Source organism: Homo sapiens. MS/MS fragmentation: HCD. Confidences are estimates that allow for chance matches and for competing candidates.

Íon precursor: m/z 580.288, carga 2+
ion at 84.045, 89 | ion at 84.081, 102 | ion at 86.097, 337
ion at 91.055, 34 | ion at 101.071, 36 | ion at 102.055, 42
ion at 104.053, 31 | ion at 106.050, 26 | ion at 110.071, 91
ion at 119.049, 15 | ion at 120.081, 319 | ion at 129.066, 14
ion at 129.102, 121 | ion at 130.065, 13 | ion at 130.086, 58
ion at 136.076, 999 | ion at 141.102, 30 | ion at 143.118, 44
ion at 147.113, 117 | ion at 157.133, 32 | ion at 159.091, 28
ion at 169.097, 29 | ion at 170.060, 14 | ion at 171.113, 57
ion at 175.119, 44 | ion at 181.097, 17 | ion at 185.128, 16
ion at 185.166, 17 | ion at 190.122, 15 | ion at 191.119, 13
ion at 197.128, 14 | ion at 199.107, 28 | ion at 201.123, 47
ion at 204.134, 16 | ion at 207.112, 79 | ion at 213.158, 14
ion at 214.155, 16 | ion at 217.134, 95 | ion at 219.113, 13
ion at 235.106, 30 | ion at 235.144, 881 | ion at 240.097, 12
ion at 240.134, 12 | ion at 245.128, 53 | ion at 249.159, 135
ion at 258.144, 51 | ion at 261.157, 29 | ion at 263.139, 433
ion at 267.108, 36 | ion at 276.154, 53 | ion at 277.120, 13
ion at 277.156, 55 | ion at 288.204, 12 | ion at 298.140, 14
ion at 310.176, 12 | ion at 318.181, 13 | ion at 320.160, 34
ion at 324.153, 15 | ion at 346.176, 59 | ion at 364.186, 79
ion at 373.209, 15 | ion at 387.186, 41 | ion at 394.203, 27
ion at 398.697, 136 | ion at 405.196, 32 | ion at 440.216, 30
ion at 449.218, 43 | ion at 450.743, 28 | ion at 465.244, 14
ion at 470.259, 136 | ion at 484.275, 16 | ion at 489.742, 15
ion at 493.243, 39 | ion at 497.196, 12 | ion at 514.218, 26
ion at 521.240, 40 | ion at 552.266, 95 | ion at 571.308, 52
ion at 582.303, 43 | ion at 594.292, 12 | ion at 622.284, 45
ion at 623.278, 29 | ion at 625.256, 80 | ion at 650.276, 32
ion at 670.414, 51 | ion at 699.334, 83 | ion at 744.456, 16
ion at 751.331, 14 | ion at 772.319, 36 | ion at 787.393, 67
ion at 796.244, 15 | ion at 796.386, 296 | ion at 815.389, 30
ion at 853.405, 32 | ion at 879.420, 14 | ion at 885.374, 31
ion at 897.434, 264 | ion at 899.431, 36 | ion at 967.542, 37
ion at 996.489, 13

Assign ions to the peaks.
- 147.113: y1
- 276.154: y2
- 405.196: y3
- 552.266: y4
- 699.334: y5
- 796.386: y6
- 398.697: y6²⁺
- 897.434: y7
- 449.218: y7²⁺
- 263.139: b2
- 364.186: b3
- 129.102: y1-H2O
- 130.086: y1-NH3
- 258.144: y2-H2O
- 387.186: y3-H2O
- 879.420: y7-H2O
- 440.216: y7-H2O²⁺
- 245.128: b2-H2O
- 346.176: b3-H2O
- 235.144: a2
- 171.113: TP-CO internal
- 181.097: TP-H2O internal
- 199.107: TP internal
- 201.123: VT internal
- 493.243: TPFF internal
- 521.240: PFFE internal
- 650.276: PFFEE internal
- 84.045: imm(E-H2O)
- 84.081: imm(K-NH3)
- 102.055: imm(E)
- 120.081: imm(F)
- 136.076: imm(Y)

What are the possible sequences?
YVTPFFEEK
Est. probability: 0.99

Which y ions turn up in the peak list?
y1, y2, y3, y4, y5, y6 and y7.

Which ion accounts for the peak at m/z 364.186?
It is b3 at m/z 364.186: the first 3 residues (YVT), charge 1+.

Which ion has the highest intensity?
The ion imm(Y) accounts for m/z 136.076: the immonium ion of tyrosine.